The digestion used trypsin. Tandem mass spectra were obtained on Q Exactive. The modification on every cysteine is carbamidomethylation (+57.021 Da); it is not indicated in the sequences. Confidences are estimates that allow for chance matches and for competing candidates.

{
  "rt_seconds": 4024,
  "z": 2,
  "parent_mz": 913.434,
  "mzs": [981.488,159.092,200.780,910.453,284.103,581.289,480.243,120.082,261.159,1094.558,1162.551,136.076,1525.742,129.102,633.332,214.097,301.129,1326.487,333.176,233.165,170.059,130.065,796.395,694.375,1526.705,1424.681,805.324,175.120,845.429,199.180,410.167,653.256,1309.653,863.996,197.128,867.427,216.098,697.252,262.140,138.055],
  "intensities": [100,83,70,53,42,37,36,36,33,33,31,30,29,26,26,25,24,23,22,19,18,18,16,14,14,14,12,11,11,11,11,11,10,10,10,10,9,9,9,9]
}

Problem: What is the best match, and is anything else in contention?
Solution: WNTDNTLATDITFADK
Match probability: 0.99
Other candidates: none found

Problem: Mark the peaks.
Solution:
  120.082 Imm-F
  129.102 y1-H2O
  159.092 Imm-W
  216.098 internal NT
  262.140 y2
  284.103 b2-NH3
  301.129 b2
  333.176 y3
  480.243 y4
  581.289 y5
  694.375 y6
  910.453 y8
  981.488 y9
  1094.558 y10
  1309.653 y12
  1424.681 y13
  1525.742 y14

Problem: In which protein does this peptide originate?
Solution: Voltage-dependent anion-selective channel (551325, A0A7M7TFT7), residues 74 to 89.